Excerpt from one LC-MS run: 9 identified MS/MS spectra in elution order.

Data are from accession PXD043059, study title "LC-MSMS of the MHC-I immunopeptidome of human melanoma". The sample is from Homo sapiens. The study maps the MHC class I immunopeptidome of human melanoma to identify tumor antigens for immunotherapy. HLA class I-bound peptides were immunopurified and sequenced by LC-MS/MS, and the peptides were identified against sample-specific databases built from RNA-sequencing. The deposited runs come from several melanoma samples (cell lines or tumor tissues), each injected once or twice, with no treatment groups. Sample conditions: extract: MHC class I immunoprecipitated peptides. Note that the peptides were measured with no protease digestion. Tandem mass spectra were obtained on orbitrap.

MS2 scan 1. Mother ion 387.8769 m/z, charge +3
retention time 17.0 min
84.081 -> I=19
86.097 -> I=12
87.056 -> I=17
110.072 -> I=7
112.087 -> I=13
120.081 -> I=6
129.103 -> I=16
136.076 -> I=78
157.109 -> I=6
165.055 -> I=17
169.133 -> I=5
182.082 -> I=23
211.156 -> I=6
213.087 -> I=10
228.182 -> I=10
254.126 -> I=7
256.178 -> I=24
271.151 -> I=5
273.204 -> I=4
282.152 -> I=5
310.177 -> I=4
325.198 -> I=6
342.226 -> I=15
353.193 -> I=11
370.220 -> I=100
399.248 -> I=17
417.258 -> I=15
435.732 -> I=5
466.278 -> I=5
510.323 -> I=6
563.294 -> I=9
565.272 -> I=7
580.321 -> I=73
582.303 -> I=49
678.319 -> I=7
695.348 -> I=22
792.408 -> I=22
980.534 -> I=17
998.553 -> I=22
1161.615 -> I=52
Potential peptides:
1. RVNPDNRKY: 99%
Chemical formula: C49H80N18O15
Organism: Homo sapiens
Annotated peaks: 182.082 = y1, 310.177 = y2, 466.278 = y3, 580.321 = y4, 695.348 = y5, 792.408 = y6, 256.178 = b2, 370.220 = b3, 582.303 = b5, 980.534 = b8, 563.294 = y4-NH3, 282.152 = y4-NH3^2, 120.081 = b2-NH3^2, 353.193 = b3-NH3, 565.272 = b5-NH3, 228.182 = a2, 342.226 = a3, 1161.615 = p, 213.087 = int. PD, 271.151 = int. NR, 399.248 = int. NRK, 84.081 = imm(K-NH3), 87.056 = imm(N), 112.087 = imm(R-NH3), 136.076 = imm(Y)

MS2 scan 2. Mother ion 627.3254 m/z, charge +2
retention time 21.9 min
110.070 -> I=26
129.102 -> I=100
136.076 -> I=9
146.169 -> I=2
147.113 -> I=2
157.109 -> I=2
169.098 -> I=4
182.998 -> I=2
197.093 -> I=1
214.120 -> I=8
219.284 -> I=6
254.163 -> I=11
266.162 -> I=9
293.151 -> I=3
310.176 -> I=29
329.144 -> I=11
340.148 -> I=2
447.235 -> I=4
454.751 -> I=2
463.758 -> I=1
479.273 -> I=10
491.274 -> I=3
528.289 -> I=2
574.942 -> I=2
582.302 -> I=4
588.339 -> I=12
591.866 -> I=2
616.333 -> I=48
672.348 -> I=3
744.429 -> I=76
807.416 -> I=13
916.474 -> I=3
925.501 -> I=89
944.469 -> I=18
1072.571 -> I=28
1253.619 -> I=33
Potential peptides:
1. VNDPRPQHKY: 99%
Chemical formula: C55H84N18O16
Organism: Homo sapiens
Annotated peaks: 310.176 = y2, 447.235 = y3, 672.348 = y5, 925.501 = y7, 214.120 = b2, 329.144 = b3, 582.302 = b5, 807.416 = b7, 944.469 = b8, 1072.571 = b9, 293.151 = y2-NH3, 197.093 = b2-NH3, 916.474 = a8, 254.163 = int. PR, 266.162 = int. HK, 479.273 = int. PRPQ, 491.274 = int. PQHK, 616.333 = int. PRPQH, 744.429 = int. PRPQHK, 110.070 = imm(H), 136.076 = imm(Y)

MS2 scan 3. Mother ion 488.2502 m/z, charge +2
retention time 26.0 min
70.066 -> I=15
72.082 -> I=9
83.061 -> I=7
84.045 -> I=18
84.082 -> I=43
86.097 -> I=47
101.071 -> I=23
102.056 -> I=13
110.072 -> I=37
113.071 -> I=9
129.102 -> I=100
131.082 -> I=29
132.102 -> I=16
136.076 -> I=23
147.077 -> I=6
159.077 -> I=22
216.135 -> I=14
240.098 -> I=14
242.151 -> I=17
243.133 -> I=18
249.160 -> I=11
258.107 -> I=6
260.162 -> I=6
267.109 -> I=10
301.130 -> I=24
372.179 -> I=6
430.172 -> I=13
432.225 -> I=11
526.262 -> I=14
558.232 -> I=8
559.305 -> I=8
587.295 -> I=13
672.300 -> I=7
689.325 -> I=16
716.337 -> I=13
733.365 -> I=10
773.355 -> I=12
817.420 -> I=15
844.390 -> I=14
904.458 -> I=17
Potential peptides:
1. ASKYHEQL: 99%
Chemical formula: C43H66N12O14
Annotated peaks: 132.102 = y1, 260.162 = y2, 526.262 = y4, 689.325 = y5, 817.420 = y6, 904.458 = y7, 159.077 = b2, 587.295 = b5, 716.337 = b6, 844.390 = b7, 242.151 = y2-H2O, 243.133 = y2-NH3, 372.179 = y3-NH3, 672.300 = y5-NH3, 432.225 = b4-H2O, 131.082 = a2, 216.135 = int. SK, 240.098 = int. EQ-H2O, 258.107 = int. EQ, 267.109 = int. HE, 301.130 = int. YH, 430.172 = int. YHE, 558.232 = int. YHEQ, 84.045 = imm(E-H2O), 84.082 = imm(K-NH3), 86.097 = imm(L/I), 101.071 = imm(Q), 102.056 = imm(E), 110.072 = imm(H), 136.076 = imm(Y)

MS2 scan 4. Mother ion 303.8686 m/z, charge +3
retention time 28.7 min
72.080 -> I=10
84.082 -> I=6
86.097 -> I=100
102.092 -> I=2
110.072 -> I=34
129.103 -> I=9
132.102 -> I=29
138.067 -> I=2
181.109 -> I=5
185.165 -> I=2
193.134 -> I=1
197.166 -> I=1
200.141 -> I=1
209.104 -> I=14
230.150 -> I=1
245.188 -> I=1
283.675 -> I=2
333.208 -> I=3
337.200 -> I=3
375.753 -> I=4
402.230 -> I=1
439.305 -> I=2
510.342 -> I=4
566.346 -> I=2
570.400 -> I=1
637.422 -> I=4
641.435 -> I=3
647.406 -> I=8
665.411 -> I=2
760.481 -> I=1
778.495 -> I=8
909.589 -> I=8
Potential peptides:
1. HAKTKVLL: 99%
Chemical formula: C42H76N12O10
Organism: Homo sapiens
Annotated peaks: 132.102 = y1, 245.188 = y2, 209.104 = b2, 337.200 = b3, 566.346 = b5, 283.675 = b5^2, 665.411 = b6, 333.208 = b6^2, 778.495 = b7, 647.406 = b6-H2O, 760.481 = b7-H2O, 181.109 = a2, 909.589 = p, 200.141 = int. AK, 230.150 = int. KT, 72.080 = imm(V), 84.082 = imm(K-NH3), 86.097 = imm(L/I), 110.072 = imm(H)

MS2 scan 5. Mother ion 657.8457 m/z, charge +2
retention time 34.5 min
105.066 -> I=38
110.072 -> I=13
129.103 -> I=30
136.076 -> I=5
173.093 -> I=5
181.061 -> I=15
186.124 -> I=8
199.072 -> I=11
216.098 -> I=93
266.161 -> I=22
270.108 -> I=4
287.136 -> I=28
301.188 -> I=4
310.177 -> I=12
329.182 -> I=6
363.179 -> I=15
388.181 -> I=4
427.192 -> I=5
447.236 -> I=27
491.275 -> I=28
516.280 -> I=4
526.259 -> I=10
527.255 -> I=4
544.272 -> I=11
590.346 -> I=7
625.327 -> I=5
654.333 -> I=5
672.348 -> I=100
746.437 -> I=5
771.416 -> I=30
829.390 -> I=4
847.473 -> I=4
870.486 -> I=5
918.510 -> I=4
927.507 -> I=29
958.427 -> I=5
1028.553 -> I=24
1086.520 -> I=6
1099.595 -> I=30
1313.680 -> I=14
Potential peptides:
1. SQATGVVPQHKY: 99%
Chemical formula: C58H91N17O18
Organism: Homo sapiens
Annotated peaks: 310.177 = y2, 447.236 = y3, 672.348 = y5, 771.416 = y6, 870.486 = y7, 927.507 = y8, 1028.553 = y9, 1099.595 = y10, 216.098 = b2, 287.136 = b3, 388.181 = b4, 544.272 = b6, 199.072 = b2-NH3, 270.108 = b3-NH3, 427.192 = b5-H2O, 526.259 = b6-H2O, 625.327 = b7-H2O, 516.280 = a6, 173.093 = int. AT, 266.161 = int. HK, 329.182 = int. ATGV, 363.179 = int. PQH, 491.275 = int. PQHK, 110.072 = imm(H), 136.076 = imm(Y)

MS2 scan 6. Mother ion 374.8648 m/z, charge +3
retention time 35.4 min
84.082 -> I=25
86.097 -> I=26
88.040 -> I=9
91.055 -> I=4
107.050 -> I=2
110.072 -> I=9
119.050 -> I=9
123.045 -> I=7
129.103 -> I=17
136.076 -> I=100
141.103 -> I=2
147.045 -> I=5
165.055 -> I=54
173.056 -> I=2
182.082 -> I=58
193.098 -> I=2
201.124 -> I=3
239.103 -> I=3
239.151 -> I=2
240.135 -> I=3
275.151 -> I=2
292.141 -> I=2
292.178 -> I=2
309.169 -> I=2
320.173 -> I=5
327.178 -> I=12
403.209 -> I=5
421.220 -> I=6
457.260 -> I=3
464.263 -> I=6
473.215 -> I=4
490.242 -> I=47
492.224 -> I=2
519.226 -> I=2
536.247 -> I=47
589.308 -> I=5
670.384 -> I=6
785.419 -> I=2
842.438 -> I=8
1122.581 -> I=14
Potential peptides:
1. KQKDLGDGVY: 90%
Chemical formula: C49H79N13O17
Organism: Homo sapiens
Annotated peaks: 182.082 = y1, 670.384 = b6, 785.419 = b7, 842.438 = b8, 239.151 = b2-H2O, 240.135 = b2-NH3, 327.178 = b6-NH3^2, 1122.581 = p, 173.056 = int. GD, 84.082 = imm(K-NH3), 86.097 = imm(L/I), 88.040 = imm(D), 136.076 = imm(Y)

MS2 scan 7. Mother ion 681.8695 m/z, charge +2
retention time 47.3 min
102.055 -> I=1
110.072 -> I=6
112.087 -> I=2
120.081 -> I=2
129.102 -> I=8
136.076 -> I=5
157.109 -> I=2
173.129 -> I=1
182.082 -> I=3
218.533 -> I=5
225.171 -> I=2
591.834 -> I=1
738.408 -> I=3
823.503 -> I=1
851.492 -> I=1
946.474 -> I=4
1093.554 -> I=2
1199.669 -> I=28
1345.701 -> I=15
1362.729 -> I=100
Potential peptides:
1. RIFPSHISSRY: 90%
Chemical formula: C62H95N19O16
Organism: Homo sapiens
Annotated peaks: 182.082 = y1, 946.474 = y8, 1093.554 = y9, 738.408 = b6, 851.492 = b7, 1362.729 = p, 110.072 = imm(H), 112.087 = imm(R-NH3), 120.081 = imm(F), 136.076 = imm(Y)

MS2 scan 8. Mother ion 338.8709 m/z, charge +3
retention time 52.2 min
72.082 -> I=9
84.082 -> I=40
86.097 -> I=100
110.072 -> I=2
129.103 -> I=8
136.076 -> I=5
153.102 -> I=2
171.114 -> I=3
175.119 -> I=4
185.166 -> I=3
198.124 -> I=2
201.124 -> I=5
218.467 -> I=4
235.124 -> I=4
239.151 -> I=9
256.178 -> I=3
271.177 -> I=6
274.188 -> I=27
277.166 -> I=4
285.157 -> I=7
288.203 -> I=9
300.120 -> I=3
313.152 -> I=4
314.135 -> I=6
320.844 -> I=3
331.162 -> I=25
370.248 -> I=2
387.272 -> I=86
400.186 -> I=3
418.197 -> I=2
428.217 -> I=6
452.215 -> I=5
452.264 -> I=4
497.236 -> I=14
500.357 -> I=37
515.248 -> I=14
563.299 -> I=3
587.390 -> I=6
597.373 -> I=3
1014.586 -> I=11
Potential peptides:
1. KSDPSIVRL: 99%
Chemical formula: C44H79N13O14
Annotated peaks: 288.203 = y2, 387.272 = y3, 500.357 = y4, 587.390 = y5, 331.162 = b3, 428.217 = b4, 515.248 = b5, 271.177 = y2-NH3, 370.248 = y3-NH3, 198.124 = b2-H2O, 313.152 = b3-H2O, 314.135 = b3-NH3, 497.236 = b5-H2O, 201.124 = int. SI, 256.178 = int. VR, 300.120 = int. SDP, 72.082 = imm(V), 84.082 = imm(K-NH3), 86.097 = imm(L/I)

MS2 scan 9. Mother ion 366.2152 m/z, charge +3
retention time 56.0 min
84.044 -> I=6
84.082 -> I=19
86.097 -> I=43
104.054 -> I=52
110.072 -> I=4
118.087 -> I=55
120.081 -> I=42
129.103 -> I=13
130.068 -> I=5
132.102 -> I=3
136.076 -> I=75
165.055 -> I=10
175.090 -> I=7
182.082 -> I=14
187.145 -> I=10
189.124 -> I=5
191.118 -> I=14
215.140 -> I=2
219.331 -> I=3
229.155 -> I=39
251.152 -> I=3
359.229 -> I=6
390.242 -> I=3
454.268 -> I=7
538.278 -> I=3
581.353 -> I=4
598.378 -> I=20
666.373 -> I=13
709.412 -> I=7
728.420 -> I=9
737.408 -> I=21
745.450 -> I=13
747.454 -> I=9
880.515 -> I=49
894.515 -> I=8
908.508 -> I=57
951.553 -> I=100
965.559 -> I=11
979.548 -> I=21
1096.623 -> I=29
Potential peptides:
1. TLRARFYAV: 98%
Chemical formula: C51H81N15O12
Organism: Homo sapiens
Annotated peaks: 118.087 = y1, 189.124 = y2, 215.140 = b2, 598.378 = b5, 745.450 = b6, 908.508 = b7, 979.548 = b8, 581.353 = b5-NH3, 728.420 = b6-NH3, 187.145 = a2, 880.515 = a7, 951.553 = a8, 1096.623 = p, 538.278 = int. ARFY, 86.097 = imm(L/I), 120.081 = imm(F), 136.076 = imm(Y)